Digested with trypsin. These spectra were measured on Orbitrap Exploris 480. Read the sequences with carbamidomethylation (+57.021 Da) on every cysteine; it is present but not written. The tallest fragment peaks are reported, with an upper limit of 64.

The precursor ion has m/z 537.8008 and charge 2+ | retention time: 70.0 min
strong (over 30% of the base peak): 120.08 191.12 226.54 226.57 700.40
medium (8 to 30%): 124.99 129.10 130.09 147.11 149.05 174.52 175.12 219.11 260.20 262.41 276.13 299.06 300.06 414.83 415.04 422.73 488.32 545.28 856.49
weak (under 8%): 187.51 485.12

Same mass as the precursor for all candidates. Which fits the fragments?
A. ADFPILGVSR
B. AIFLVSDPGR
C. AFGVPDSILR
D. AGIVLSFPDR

Option C. The number of matched b and y ions is 1 for A, 1 for B, 6 for C and 1 for D.

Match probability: 99%
Peak annotations: 120.08 -> immonium F, 175.12 -> y1, 191.12 -> a2, 219.11 -> b2, 276.13 -> b3, 488.32 -> y4, 700.40 -> y6, 856.49 -> y8